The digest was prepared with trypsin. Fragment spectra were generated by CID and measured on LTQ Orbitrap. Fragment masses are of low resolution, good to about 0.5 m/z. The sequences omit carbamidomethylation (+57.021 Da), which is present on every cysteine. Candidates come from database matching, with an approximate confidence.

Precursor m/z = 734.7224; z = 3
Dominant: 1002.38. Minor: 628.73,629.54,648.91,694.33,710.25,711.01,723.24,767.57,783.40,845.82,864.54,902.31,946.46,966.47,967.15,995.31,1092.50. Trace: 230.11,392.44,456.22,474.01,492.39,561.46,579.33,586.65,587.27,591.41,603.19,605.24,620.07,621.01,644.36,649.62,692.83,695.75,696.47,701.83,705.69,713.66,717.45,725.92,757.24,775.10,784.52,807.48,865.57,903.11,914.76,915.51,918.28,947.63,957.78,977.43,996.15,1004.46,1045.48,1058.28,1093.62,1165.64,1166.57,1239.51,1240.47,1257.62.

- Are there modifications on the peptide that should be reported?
  Yes. Modification list: oxidation on M10.

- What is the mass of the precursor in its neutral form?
  2201.145 Da, where the mass equals 3 times (m/z − 1.00728).

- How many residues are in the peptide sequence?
  A total of 19 residues.

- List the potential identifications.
  AQAEIRPDEM(+15.99)VYPLVVIDK
Match probability: 99%

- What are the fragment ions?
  {"y17++": 1002.38, "y15++": 902.31, "y14++": 845.82, "b8-NH3 or b15++": 864.54, "y7": 783.40, "y16++": 966.47, "b11++": 628.73, "y8": 946.46, "y13++": 767.57, "y7 M+1": 784.52, "b11-NH3": 1239.51, "b10++": 579.33, "y8 M+1": 947.63, "b11-NH3 M+1": 1240.47}

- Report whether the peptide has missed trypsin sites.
  Count: 0.

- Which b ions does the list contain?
  b10 and b11.

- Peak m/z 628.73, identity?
  Identity of m/z 628.73: b11++ - the first 11 residues (AQAEIRPDEMV), charge 2+.

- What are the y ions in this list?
  y7, y8, y13, y14, y15, y16 and y17.